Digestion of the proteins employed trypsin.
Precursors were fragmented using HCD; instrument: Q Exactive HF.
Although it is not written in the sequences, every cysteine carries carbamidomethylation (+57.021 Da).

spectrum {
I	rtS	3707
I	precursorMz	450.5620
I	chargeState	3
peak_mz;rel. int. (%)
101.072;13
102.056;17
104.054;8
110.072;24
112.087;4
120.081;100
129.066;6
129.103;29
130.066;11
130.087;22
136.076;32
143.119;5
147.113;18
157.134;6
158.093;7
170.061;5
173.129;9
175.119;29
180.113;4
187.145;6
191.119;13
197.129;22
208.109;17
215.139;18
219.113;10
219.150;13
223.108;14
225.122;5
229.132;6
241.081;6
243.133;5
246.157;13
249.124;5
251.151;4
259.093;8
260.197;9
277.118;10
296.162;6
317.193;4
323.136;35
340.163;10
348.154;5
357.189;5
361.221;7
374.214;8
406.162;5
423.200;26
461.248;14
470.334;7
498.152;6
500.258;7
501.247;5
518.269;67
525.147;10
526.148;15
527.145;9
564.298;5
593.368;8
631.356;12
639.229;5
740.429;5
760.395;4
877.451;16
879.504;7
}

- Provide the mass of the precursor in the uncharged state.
  1348.664 Da = 3 × (m/z − 1.00728).

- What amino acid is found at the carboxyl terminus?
  It is arginine (R).

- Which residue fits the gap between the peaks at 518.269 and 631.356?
  The residue mass of leucine or isoleucine (L/I) is 113.084, which matches the gap of 113.087.

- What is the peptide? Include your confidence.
  EIAFEELGSQAR
Confidence in the match: 0.99

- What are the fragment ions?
  101.07 is Q immonium, 102.06 is a1, 112.09 is R-NH3 immonium, 120.08 is F immonium, 158.09 is y1-NH3, 175.12 is y1, 215.14 is a2, 225.12 is b2-H2O, 229.13 is y2-NH3, 243.13 is b2, 246.16 is y2, 296.16 is b3-H2O, 348.15 is int(AFE), 357.19 is y3-NH3, 374.21 is y3, 406.16 is int(FEE), 461.25 is b4, 500.26 is y5-H2O, 501.25 is y5-NH3, 518.27 is y5, 631.36 is y6, 760.40 is y7

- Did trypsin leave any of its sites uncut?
  Zero missed sites.

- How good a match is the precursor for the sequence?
  The error is +1.4 ppm relative to the theoretical m/z of 450.5614.

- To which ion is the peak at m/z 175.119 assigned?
  That peak, m/z 175.119, is y1: the last residue (R), charge 1+.